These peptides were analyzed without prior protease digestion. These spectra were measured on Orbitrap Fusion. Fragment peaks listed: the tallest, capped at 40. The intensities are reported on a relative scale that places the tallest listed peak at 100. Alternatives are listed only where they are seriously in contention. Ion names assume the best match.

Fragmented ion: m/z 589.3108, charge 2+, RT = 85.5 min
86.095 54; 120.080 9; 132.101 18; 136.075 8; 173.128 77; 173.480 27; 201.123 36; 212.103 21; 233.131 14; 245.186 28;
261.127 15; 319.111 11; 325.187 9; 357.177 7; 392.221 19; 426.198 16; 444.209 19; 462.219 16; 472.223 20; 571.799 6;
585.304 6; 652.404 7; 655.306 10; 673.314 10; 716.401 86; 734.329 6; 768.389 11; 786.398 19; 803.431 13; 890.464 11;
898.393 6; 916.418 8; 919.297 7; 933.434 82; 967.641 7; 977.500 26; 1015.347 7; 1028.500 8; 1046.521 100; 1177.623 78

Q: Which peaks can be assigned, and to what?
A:
86.10,imm L/I
132.10,y1
173.13,a2
201.12,b2
212.10,int PN
233.13,int IM(+15.99)-CO
245.19,y2
261.13,int IM(+15.99)
325.19,int PNI
357.18,b4-H2O
392.22,y3
444.21,b5-H2O
462.22,b5
472.22,int PNIM(+15.99)
585.30,int PNIM(+15.99)L
652.40,y6-CH4SO
655.31,b7-H2O
673.31,b7
716.40,y6
768.39,b8-H2O
786.40,b8
803.43,y7
890.46,y8
933.43,b9
977.50,y9
1028.50,b10-H2O
1046.52,b10

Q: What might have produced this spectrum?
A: SLSSSPNIM(+15.99)LL
Estimated confidence: almost certain, 99%
Other contenders: n/a

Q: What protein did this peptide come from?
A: WD repeat-containing protein 36 (WDR36, Q8NI36), residues 522 to 532.